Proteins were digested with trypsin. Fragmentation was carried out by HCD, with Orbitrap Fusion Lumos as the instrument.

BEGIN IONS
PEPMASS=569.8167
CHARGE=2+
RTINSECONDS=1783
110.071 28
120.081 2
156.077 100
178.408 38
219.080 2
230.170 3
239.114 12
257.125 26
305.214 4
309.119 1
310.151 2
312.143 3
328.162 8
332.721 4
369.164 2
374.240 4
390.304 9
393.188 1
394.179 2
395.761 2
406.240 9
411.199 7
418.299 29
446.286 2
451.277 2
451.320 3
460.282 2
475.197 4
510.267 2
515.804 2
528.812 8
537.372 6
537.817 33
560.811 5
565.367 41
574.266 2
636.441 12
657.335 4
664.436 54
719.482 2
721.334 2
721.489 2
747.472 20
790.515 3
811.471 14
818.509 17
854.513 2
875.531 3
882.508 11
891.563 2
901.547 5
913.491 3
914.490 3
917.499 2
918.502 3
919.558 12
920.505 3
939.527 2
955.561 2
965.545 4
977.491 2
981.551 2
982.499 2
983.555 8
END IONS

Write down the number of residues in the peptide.
7 amino acid residues.

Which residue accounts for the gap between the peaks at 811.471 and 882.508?
Observed 71.037, residue mass 71.037, matched to alanine (A).

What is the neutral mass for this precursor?
It is 1137.619 Da, since (m/z − 1.00728) × 2 gives that value.

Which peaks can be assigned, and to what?
y1 +H = 156.077, y2 +T = 257.125, y3 +A = 328.162, y4 +M[+15.9949] = 475.197, y5 +V = 574.266, y6 +F = 721.334, b1 +[+304.2071]-I = 418.299, b2 +F = 565.367, b3 +V = 664.436, b4 +M[+15.9949] = 811.471, b5 +A = 882.508, b6 +T = 983.555, y2-H2O = 239.114, y3-H2O = 310.151, y4-CH4SO = 411.199, y5-CH4SO = 510.267, y6-CH4SO = 657.335, b4-CH4SO = 747.472, b5-CH4SO = 818.509, b6-CH4SO = 919.558, b6-H2O = 965.545, a1 = 390.304, a2 = 537.372, a3 = 636.441, a5 = 854.513, a6 = 955.561, parent-CH4SO²⁺ = 537.817, parent-H2O²⁺ = 560.811, int(M[+15.9949]A) = 219.080, int(FVM[+15.9949]) = 394.179, immonium H = 110.071, immonium F = 120.081, intact tag = 305.214

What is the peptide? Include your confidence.
[+304.2071]-IFVM[+15.9949]ATH [almost certain]

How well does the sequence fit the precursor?
That is an error of +1.0 ppm, since the calculated m/z is 569.8161.

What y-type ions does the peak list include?
y1, y2, y3, y4, y5 and y6.

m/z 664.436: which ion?
At m/z 664.436 the ion is b3, which denotes the first 3 residues (IFV), charge 1+.